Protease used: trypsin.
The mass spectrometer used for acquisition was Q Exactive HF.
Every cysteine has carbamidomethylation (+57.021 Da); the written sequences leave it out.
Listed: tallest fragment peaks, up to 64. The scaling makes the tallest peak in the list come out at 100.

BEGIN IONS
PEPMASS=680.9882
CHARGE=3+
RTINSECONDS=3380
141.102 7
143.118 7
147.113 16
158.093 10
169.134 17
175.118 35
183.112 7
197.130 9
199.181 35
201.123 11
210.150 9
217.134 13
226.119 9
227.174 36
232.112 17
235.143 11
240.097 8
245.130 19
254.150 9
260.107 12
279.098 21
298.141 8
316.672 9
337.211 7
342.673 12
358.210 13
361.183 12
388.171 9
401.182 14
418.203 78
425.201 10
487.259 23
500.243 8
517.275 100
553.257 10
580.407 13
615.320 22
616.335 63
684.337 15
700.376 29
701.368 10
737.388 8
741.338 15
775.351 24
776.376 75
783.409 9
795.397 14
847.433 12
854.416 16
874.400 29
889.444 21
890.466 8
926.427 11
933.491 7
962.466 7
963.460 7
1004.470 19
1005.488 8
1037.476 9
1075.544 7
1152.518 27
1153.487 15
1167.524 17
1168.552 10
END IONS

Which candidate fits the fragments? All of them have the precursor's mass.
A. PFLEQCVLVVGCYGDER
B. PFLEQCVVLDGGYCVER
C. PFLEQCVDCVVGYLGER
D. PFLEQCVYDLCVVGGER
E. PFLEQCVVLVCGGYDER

D (PFLEQCVYDLCVVGGER). Match counts for b and y ions: 8 for A, 8 for B, 9 for C, 17 for D and 8 for E.

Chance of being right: 99%
Interpreted peaks: 158.093 = y1-NH3 | 175.118 = y1 | 217.134 = a2 | 232.112 = int(CV-CO) | 245.130 = b2 | 260.107 = int(CV) | 279.098 = int(YD) | 358.210 = b3 | 361.183 = y3 | 401.182 = y4-NH3 | 418.203 = y4 | 487.259 = b4 | 500.243 = y5-NH3 | 517.275 = y5 | 615.320 = b5 | 616.335 = y6 | 775.351 = b6 | 776.376 = y7 | 874.400 = b7 | 889.444 = y8 | 963.460 = y16-H2O^2 | 1004.470 = y9 | 1037.476 = b8 | 1152.518 = b9 | 1167.524 = y10